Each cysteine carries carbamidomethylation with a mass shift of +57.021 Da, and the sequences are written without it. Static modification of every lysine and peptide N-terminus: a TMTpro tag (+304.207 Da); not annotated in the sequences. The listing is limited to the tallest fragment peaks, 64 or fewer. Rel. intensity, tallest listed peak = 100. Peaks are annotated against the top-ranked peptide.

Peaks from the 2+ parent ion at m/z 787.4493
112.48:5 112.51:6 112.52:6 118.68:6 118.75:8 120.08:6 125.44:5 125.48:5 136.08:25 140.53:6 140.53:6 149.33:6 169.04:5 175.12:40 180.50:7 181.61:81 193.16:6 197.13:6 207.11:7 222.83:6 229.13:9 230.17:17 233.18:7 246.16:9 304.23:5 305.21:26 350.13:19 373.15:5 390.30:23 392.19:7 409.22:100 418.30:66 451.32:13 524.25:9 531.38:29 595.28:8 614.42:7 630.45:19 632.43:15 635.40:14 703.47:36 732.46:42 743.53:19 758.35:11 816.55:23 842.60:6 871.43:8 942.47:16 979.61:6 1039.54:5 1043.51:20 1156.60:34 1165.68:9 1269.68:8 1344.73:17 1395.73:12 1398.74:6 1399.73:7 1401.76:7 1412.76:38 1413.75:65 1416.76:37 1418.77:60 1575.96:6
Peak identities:
175.12 → y1
246.16 → y2
409.22 → y3
524.25 → y4
595.28 → y5
758.35 → y6
871.43 → y7
942.47 → y8
1043.51 → y9
1156.60 → y10
418.30 → b1
531.38 → b2
632.43 → b3
703.47 → b4
816.55 → b5
979.61 → b6
1165.68 → b8
229.13 → y2-17
392.19 → y3-17
614.42 → b3-18
390.30 → a1
350.13 → YAD internal
136.08 → immonium Y
305.21 → whole tag
Peptide call: LITAIYADYAR
ID confidence: 99%
Close rivals: none close
Modified residues: only the fixed ones
Formula: C67[13C]7H117N15[15N]2O20
Theoretical neutral mass: 1572.8836 Da
Precursor mass error: +0.3 ppm
Bonds covered: 10 of 10
Precursor neutral mass: 1572.884 Da
Order not shown by the fragments: none

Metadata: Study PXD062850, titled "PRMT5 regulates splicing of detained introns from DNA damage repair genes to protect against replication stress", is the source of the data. The sample analysed here came from Homo sapiens. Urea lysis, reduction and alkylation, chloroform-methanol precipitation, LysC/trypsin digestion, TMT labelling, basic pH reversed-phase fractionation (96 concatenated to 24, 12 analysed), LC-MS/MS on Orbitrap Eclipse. Conditions of this sample: material: Merkel cell carcinoma cells. The proteins underwent trypsin digestion. Which instrument and fragmentation? Orbitrap Eclipse and HCD.